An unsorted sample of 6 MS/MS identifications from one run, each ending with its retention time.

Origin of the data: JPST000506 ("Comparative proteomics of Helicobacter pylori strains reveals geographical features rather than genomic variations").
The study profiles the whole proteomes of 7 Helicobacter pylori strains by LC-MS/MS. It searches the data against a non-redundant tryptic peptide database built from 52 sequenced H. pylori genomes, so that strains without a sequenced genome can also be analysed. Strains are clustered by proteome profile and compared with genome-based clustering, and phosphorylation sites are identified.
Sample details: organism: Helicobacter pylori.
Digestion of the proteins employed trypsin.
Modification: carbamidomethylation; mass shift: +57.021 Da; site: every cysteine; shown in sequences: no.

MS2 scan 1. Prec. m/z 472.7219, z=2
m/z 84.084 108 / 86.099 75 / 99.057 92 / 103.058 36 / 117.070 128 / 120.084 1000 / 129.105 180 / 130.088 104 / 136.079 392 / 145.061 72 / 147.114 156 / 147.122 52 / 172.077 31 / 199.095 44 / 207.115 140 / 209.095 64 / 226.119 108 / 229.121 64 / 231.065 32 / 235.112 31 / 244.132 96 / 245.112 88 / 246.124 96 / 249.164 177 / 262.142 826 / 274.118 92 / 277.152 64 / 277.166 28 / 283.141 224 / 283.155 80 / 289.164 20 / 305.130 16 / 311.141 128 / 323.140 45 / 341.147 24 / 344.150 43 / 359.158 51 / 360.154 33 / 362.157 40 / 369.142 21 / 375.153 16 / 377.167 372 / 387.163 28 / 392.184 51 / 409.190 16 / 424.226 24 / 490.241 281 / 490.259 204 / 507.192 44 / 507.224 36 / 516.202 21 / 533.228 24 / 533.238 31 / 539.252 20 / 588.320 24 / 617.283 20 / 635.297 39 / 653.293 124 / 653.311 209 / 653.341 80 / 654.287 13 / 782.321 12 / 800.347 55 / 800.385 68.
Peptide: GSFYLDDK
Assignment confidence: high
Not ruled out: none in contention
Marked peaks: y1 +K 147.114, y2 +D 262.142, y3 +D 377.167, y4 +L 490.259, y5 +Y 653.311, y6 +F 800.385, b2 +GS 145.061, y1-NH3 130.088, y2-H2O 244.132, y2-NH3 245.112, y3-H2O 359.158, y5-H2O 635.297, y6-NH3^2 392.184, b3-H2O 274.118, internal-LD 229.121, internal-FY 311.141, internal-FYL 424.226, internal-FYLD 539.252, immonium L/I 86.099, immonium F 120.084
Eluted at 83.8 min

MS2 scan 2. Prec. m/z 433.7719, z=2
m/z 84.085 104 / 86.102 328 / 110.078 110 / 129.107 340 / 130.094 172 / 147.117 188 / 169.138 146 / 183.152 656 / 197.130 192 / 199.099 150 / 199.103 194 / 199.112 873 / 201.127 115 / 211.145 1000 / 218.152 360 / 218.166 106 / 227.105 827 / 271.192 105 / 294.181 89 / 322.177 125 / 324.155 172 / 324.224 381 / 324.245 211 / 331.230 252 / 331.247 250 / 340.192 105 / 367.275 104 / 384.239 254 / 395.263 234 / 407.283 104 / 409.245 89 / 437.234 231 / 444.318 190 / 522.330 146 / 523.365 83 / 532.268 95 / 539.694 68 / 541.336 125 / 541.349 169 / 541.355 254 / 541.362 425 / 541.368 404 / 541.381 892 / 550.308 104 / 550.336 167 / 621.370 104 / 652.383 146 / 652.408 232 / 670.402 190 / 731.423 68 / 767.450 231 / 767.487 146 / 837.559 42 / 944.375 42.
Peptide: VPEPLIAK
Assignment confidence: high
Not ruled out: none in contention
Marked peaks: y2 +AK 218.152, y3 +I 331.230, y4 +L 444.318, y5 +P 541.368, y5^2 271.192, y6 +E 670.402, y7^2 +P 384.239, b2 +VP 197.130, y2-NH3 201.127, y6-H2O 652.408
Eluted at 62.5 min

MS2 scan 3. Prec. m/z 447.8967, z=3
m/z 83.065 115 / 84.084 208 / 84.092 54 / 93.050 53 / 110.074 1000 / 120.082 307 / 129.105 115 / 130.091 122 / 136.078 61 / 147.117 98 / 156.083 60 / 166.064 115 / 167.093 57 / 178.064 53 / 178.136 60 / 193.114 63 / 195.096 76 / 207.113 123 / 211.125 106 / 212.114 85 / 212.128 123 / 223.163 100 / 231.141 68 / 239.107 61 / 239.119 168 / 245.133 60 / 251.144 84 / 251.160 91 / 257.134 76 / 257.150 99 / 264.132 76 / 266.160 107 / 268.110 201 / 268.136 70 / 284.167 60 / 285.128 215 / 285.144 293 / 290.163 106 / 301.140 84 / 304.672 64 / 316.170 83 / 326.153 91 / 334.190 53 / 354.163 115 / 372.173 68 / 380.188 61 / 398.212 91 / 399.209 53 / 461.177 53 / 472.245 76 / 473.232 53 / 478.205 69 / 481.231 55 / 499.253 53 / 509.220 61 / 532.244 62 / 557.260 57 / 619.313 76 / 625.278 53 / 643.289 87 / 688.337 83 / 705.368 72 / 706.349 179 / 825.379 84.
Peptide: FHLTHSFSTHK
Assignment confidence: high
Not ruled out: none in contention
Marked peaks: y2 +HK 284.167, y3^2 +T 193.114, y4 +S 472.245, y5 +F 619.313, y6 +S 706.349, b2 +FH 285.128, b3 +L 398.212, b4 +T 499.253, y2-H2O 266.160, y6-H2O 688.337, y7-H2O 825.379, a2 257.134, immonium H 110.074, immonium F 120.082
Eluted at 37.2 min

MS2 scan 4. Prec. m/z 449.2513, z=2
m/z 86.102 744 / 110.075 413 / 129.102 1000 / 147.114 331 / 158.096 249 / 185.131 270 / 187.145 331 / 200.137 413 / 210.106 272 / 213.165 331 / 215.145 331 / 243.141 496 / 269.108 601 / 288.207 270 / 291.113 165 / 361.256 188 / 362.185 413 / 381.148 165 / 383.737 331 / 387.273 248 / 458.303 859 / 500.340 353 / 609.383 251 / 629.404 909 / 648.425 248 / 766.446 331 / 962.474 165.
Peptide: MHELVLR
Assignment confidence: fairly high
Not ruled out: none in contention
Marked peaks: y2 +LR 288.207, y3 +V 387.273, y5 +EL 629.404, y6 +H 766.446, y6^2 383.737, b2 +MH 269.108, y1-NH3 158.096
Eluted at 51.2 min

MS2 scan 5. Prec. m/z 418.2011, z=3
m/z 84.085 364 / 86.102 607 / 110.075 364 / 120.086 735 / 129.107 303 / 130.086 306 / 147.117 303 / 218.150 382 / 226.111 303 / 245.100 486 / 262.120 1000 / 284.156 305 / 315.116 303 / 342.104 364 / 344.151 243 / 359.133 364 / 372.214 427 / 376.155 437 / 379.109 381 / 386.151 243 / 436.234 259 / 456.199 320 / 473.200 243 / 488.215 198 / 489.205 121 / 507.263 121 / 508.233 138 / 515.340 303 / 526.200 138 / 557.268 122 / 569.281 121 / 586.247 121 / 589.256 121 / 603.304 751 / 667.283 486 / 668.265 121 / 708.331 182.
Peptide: NFNPLCAM(+15.99)AAK
Assignment confidence: fairly high
Not ruled out: NFNPLCAMASK - very low
More than one sequence is compatible with the scan.
Marked peaks, assuming the first: y2 +AK 218.150, y5 +AM(+15.99)A 507.263, y6 +C 667.283, b2 +NF 262.120, b3 +N 376.155, y1-NH3 130.086, b3-NH3 359.133, b5-NH3 569.281, internal-CAM(+15.99) 379.109
Eluted at 105.5 min

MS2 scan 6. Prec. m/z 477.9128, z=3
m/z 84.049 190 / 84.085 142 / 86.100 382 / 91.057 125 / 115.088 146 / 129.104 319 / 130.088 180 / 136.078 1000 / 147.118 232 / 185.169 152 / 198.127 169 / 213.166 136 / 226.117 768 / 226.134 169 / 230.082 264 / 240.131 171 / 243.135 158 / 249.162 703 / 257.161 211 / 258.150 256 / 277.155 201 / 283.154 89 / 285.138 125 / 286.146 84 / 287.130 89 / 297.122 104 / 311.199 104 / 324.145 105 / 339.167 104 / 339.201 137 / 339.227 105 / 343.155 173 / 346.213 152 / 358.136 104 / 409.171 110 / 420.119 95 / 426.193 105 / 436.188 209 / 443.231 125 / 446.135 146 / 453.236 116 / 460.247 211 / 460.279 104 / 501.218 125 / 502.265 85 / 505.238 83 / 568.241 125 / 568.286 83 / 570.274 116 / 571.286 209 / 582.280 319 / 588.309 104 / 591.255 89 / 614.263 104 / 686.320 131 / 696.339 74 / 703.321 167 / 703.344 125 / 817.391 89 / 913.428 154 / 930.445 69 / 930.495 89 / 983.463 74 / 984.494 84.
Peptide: YLPQLNDQNAQK
Assignment confidence: high
Not ruled out: none in contention
Marked peaks: y3 +AQK 346.213, y4 +N 460.247, y5 +Q 588.309, y6 +D 703.344, y7 +N 817.391, b2 +YL 277.155, b4 +PQ 502.265, y1-NH3 130.088, y2-H2O 257.161, y4-NH3 443.231, y5-NH3 571.286, y5-NH3^2 286.146, y6-NH3 686.320, y8-NH3 913.428, a2 249.162, internal-LPQ 339.201, internal-NDQ 358.136, immonium Y 136.078
Eluted at 76.0 min